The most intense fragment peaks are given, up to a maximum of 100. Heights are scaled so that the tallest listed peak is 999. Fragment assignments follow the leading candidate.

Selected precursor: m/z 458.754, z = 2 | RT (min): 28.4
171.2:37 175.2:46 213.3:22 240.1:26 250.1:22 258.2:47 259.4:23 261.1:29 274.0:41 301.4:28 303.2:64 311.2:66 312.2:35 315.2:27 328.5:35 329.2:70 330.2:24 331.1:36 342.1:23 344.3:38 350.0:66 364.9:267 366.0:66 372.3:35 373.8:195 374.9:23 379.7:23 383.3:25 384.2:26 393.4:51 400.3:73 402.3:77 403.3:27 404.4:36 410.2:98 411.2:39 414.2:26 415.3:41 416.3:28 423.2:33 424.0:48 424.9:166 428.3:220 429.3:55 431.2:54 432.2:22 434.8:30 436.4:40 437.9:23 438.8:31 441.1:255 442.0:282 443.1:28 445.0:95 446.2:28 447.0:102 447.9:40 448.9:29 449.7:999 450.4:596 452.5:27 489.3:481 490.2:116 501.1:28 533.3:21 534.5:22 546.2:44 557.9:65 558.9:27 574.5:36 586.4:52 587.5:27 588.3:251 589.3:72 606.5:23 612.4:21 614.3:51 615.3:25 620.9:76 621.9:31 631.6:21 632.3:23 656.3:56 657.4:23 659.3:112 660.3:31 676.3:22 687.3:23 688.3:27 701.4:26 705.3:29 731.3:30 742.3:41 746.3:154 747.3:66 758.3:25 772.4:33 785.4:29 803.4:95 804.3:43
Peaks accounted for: [(175.2, "y1 +R"), (303.2, "y2 +Q"), (489.3, "y3 +W"), (588.3, "y4 +V"), (659.3, "y5 +A"), (746.3, "y6 +S"), (373.8, "y6++"), (803.4, "y7 +G"), (171.2, "b2 +LG"), (258.2, "b3 +S"), (329.2, "b4 +A"), (428.3, "b5 +V"), (614.3, "b6 +W"), (742.3, "b7 +Q"), (364.9, "y6-H2O++"), (240.1, "b3-H2O"), (410.2, "b5-H2O"), (449.7, "p-H2O++"), (429.3, "b5 isotope"), (490.2, "y3 isotope"), (589.3, "y4 isotope"), (615.3, "b6 isotope"), (660.3, "y5 isotope"), (747.3, "y6 isotope"), (804.3, "y7 isotope")]
Top hit: LGSAVWQR
Certainty: secure, 99%
Mods: none
Formula: C41H65N13O11
Intensity explained: 49%
Protein's organism: Chlamydomonas reinhardtii
Observed mass: 915.493 Da
Order not shown by the fragments: none

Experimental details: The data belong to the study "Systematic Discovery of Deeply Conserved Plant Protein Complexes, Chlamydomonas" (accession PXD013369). The biological source of the sample is Chlamydomonas reinhardtii. Experimental condition: run type: fraction series; material: whole cells; fraction: 50. Cleaved with trypsin. Fragmentation = CID. Low-resolution MS/MS; allow 0.5 m/z on fragment masses.